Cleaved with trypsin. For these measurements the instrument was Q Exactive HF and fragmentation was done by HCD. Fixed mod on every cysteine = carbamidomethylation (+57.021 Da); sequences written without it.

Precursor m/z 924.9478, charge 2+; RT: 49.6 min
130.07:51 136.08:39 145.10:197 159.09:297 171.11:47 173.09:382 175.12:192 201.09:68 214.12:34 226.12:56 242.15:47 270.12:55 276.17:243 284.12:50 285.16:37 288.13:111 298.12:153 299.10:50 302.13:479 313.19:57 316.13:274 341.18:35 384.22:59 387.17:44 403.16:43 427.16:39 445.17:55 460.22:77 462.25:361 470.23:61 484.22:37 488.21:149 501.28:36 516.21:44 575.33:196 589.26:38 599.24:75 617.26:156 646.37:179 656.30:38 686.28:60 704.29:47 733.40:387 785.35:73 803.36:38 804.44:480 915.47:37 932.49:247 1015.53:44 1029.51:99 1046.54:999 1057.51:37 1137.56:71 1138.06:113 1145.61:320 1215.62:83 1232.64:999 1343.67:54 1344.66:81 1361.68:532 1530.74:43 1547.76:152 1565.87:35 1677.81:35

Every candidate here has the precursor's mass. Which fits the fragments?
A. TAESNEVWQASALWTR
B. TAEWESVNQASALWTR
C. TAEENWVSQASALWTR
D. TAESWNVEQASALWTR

Answer: B
Ion matches (b and y): 11 for A, 19 for B, 11 for C and 11 for D.

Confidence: 0.99
Peak assignments:
a2	145.10
Imm-W	159.09
b2	173.09
y1	175.12
AE internal	201.09
VN internal	214.12
WT-H2O internal	270.12
y2	276.17
b3-H2O	284.12
WT internal	288.13
EW-H2O internal	298.12
b3	302.13
EW internal	316.13
AEW internal	387.17
WES internal	403.16
EWE-H2O internal	427.16
EWE internal	445.17
a4	460.22
y3	462.25
b4	488.21
AEWE internal	516.21
y4	575.33
a5	589.26
b5-H2O	599.24
b5	617.26
y5	646.37
b6-H2O	686.28
b6	704.29
y6	733.40
b7-H2O	785.35
b7	803.36
y7	804.44
y8-NH3	915.47
y8	932.49
y9-NH3	1029.51
y9	1046.54
y10	1145.61
y11-NH3	1215.62
y11	1232.64
y12-H2O	1343.67
y12-NH3	1344.66
y12	1361.68
y13-NH3	1530.74
y13	1547.76